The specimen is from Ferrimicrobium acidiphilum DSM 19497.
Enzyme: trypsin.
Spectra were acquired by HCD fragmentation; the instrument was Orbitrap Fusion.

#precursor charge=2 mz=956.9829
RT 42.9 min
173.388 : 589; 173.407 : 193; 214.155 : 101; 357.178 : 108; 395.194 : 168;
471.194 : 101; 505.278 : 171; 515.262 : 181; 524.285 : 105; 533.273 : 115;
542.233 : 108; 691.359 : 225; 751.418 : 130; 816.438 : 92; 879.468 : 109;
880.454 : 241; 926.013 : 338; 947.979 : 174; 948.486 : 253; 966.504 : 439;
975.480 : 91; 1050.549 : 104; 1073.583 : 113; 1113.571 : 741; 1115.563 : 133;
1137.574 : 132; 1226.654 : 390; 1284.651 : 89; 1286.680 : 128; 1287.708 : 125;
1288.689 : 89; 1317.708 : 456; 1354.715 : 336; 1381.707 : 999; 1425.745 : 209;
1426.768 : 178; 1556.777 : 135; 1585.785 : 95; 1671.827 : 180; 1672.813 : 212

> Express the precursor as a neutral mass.
1911.951 Da, the result of (m/z minus 1.00728) times 2.

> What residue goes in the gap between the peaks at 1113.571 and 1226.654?
That is a gap of 113.083, so it matches leucine or isoleucine (L/I) (residue mass 113.084).

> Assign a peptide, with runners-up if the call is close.
QLDMAQIFSQGGISVYR
Probability: 99%
Competing matches: none in contention

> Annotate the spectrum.
1113.571 -> y10, 966.504 -> y9, 1226.654 -> y11, 1354.715 -> y12, 948.486 -> prec-H2O^2 isotope, 1425.745 -> y13, 1671.827 -> y15, 947.979 -> prec-H2O^2, 1556.777 -> y14, 751.418 -> y7, 879.468 -> y8, 542.233 -> b5-NH3, 357.178 -> b3, 524.285 -> y4, 214.155 -> a2, 471.194 -> b4-NH3

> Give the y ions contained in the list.
y4, y7, y8, y9, y10, y11, y12, y13, y14 and y15.

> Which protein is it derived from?
N-acetylglucosaminyl-diphospho-decaprenol L-rhamnosyltransferase (wbbL1, A0A0D8FXU0), residues 874 to 890.

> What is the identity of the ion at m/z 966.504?
Ion: y9. m/z: 966.504. Corresponds to the last 9 residues (SQGGISVYR), charge 1+.